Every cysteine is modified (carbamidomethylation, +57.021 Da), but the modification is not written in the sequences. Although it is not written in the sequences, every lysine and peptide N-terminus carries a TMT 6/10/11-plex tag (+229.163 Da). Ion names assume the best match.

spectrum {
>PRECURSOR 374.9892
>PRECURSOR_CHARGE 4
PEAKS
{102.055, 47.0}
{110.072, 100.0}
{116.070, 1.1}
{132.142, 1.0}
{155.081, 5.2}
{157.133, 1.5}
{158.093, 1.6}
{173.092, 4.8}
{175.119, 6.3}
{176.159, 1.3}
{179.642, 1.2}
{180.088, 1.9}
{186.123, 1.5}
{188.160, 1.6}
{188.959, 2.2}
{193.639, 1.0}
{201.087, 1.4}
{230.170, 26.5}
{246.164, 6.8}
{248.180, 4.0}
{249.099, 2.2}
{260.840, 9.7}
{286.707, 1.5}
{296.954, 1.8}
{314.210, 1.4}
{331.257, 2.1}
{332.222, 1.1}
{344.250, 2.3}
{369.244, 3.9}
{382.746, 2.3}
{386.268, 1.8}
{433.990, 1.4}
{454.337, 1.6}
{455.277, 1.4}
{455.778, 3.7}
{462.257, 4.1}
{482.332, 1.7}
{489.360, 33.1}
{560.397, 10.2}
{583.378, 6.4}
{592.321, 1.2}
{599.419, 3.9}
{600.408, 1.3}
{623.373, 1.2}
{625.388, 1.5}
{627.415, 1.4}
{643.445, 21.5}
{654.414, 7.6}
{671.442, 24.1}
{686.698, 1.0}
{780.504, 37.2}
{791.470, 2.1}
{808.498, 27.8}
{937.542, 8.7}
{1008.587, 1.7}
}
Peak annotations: 489.360 (y2+); 560.397 (y3+); 386.268 (b1+); 193.639 (b1++); 600.408 (b3+); 671.442 (b4+); 808.498 (b5+); 937.542 (b6+); 1008.587 (b7+); 482.332 (b2-NH3+); 583.378 (b3-NH3+); 654.414 (b4-NH3+); 791.470 (b5-NH3+); 643.445 (a4+); 780.504 (a5+); 155.081 (internal TA-H2O); 173.092 (internal TA); 201.087 (internal EA); 102.055 (Imm-E); 110.072 (Imm-H); 230.170 (whole tag)
Possible peptides: {"RITAHEALK": "highly likely"}
Modifications: only the fixed ones
Elemental formula: C61[13C]8H119N17[15N]2O17
Calculated mass: 1495.9240 Da
Intensity explained: 82%
Bond coverage: 6 of 8
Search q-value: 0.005
Source protein: Calcium/calmodulin-dependent protein kinase type II subunit beta (CAMK2B, Q13554)
Location: 260-268
Taxon: Homo sapiens
Neutral mass: 1495.928 Da
Order taken from the database: I2-T3, L8-K9

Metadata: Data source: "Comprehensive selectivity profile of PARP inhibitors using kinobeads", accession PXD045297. Taxon: Homo sapiens. Sample details: material: lysate mix of HEK293, K-562, HepG2 cells and placenta; method: kinobeads pull-down, TMT labelled. Peptides were produced with trypsin as the protease.